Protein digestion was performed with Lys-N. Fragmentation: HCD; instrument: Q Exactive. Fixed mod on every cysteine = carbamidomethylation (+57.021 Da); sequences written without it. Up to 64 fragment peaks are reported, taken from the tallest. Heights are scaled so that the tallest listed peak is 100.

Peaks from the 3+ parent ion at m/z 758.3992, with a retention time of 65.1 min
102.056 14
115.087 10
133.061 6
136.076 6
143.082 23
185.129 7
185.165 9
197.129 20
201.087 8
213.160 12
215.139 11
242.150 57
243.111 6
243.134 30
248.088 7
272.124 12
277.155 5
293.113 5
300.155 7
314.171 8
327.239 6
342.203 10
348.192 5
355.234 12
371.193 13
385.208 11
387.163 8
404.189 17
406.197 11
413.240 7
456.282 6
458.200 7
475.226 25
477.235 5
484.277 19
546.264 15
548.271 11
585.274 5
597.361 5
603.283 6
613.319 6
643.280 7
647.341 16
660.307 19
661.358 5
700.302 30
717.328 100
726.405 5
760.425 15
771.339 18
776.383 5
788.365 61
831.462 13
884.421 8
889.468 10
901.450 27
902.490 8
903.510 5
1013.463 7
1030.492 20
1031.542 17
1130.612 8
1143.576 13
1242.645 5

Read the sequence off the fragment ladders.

The precursor at m/z 758.3992 with charge 3+ has a neutral mass of 2272.176 Da.

Series: y; read from: C-terminus; start: water plus a proton (19.018):
y1 133.061: +114.043 = N
y2 248.088: +115.027 = D
y3 404.189: +156.101 = R
y4 475.226: +71.037 = A
y5 546.264: +71.038 = A
y6 660.307: +114.043 = N
y7 717.328: +57.021 = G
y8 788.365: +71.037 = A
y9 901.450: +113.085 = L/I
y10 1030.492: +129.042 = E
y11 1143.576: +113.084 = L/I
y12 1242.645: +99.069 = V
Last y -> MH+ (whole peptide): 1030.54 = a gap that this step does not resolve

b-ion series, N-terminus onward, starting at 1.007 (a proton):
b2 143.082: +142.075 = perhaps A + A
b3 242.150: +99.068 = V
b4 355.234: +113.084 = L/I
b5 484.277: +129.043 = E
b6 647.341: +163.064 = Y
b7 760.425: +113.084 = L/I
b8 831.462: +71.037 = A
b10 1031.542: +200.080 = a gap (could be A + E, in either order)
b11 1130.612: +99.070 = V

Reading, N- to C-terminus: [142.075 Da]VLEYLA[200.080 Da]VLELAGNAARDN (unresolved stretches are given as masses). Read L as L or I.

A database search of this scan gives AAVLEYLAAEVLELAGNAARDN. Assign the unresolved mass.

AA weighs 142.074, for the gap of 142.075.
AE weighs 200.080, for the gap of 200.080.
Total: 2272.170 Da calculated, 2272.176 Da from the precursor.

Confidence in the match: 0.99
Ions assigned: 717.33 is y7; 788.37 is y8; 242.15 is b3; 700.30 is y7-NH3; 243.13 is int. LE; 901.45 is y9; 475.23 is y4; 143.08 is b2; 1030.49 is y10; 660.31 is y6; 484.28 is b5; 771.34 is y8-NH3; 1031.54 is b10; 404.19 is y3; 647.34 is b6; 546.26 is y5; 760.43 is b7; 102.06 is Imm-E; 831.46 is b8; 371.19 is int. AAEV; 1143.58 is y11; 355.23 is b4; 213.16 is int. VL; 272.12 is int. AAE; 385.21 is int. LAAE; 406.20 is int. LEY; 215.14 is int. LE-CO; 115.09 is a2; 342.20 is int. VLE; 185.17 is int. VL-CO; 201.09 is int. AE; 884.42 is y9-NH3; 387.16 is y3-NH3; 314.17 is int. ELA; 1130.61 is b11; 643.28 is y6-NH3; 1013.46 is y10-NH3; 413.24 is int. AVLE; 458.20 is y4-NH3; 185.13 is int. LA; 248.09 is y2; 300.16 is int. AEV; 327.24 is a4; 456.28 is a5; 613.32 is y12-NH3²⁺; 243.11 is int. AGN; 133.06 is y1; 136.08 is Imm-Y; 477.24 is int. EYLA; 348.19 is int. YLA; 293.11 is int. EY; 277.16 is int. YL; 1242.65 is y12